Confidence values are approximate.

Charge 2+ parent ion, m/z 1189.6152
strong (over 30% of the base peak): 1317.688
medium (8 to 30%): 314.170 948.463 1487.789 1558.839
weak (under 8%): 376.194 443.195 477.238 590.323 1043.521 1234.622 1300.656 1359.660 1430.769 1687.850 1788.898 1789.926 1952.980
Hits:
  LAEIYTEAGLPNGVFNVLTGSGR - 0.90
Formula: C106H168N28O34
Calculated mass: 2377.2278 Da
Precursor error: -5.0 ppm
Share of listed intensity explained: 89%
Bonds covered: 10 of 22
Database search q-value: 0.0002
Neutral mass: 2377.216 Da
Order taken from the database: L1-E3, I4-Y5, P11-V17, G20-R23
Assigned peaks:
b3 314.17
y4 376.19
y5 477.24
b5 590.32
b9 948.46
b10-H2O 1043.52
y13-NH3 1300.66
y13 1317.69
y14 1430.77
y15 1487.79
y16 1558.84
y17 1687.85
b17 1788.90

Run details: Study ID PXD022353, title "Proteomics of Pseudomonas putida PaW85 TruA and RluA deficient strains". organism=Pseudomonas putida KT2440. Recorded for this sample: strain: PaW85 (KT2440 isogenic); material: whole cells; genotype: truA deletion; medium: M9 glucose + casamino acids; time: mid-log phase. Protease used: trypsin. Mass spectrometer: LTQ Orbitrap XL.